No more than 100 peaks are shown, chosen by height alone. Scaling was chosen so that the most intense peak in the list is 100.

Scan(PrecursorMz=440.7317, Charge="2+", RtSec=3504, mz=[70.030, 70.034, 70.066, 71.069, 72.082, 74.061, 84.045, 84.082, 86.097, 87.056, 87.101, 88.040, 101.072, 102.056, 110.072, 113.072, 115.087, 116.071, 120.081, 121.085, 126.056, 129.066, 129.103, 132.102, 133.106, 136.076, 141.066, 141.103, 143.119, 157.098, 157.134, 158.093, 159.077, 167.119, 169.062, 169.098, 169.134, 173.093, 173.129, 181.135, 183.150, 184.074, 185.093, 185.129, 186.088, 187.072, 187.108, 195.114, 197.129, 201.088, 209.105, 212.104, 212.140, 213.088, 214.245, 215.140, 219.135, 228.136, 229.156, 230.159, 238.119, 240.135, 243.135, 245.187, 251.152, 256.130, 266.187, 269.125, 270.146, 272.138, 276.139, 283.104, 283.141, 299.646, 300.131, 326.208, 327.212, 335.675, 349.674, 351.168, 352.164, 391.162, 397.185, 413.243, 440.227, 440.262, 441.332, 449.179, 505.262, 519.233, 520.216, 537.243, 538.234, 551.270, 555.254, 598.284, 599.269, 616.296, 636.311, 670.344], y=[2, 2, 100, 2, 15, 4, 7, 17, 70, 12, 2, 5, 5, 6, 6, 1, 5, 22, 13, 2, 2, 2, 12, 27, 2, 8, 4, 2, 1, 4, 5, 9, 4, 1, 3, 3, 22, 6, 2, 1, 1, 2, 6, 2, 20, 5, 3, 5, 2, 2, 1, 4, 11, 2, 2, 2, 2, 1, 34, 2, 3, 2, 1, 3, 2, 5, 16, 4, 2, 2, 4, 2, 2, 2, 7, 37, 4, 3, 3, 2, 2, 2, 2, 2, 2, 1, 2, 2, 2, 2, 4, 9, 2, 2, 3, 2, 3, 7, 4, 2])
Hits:
  NANPASPPL 99%
Mass error: +4.3 ppm | Intensity explained: 57% | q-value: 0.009 | Source protein: Aminoacyl tRNA synthase complex-interacting multifunctional protein 2 (AIMP2, Q13155) | Protein positions: 125-133 | Protein's organism: Homo sapiens
Peak assignments: 70.066 imm. P, 71.069 imm. P isotope, 86.097 imm. L/I, 87.056 a1, 87.101 imm. L/I isotope, 132.102 y1, 133.106 y1 isotope, 141.066 internal-AS-H2O, 141.103 internal-PA-CO, 157.098 internal-SP-CO, 158.093 a2, 159.077 internal-AS, 167.119 internal-PP-CO, 169.062 b2-NH3, 169.098 internal-PA, 185.093 internal-SP, 186.088 b2, 195.114 internal-PP, 212.104 internal-NP, 229.156 y2, 230.159 y2 isotope, 238.119 internal-PAS-H2O, 256.130 internal-PAS, 272.138 a3, 283.104 b3-NH3, 283.141 internal-ANP, 300.131 b3, 326.208 y3, 327.212 y3 isotope, 397.185 b4, 413.243 y4, 537.243 b6-H2O, 555.254 b6

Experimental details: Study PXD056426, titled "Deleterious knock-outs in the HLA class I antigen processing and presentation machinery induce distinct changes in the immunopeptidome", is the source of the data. Sampled organism(s): Homo sapiens. The peptides were analyzed without enzymatic digestion. Note that the data were acquired on Q Exactive HF with HCD fragmentation.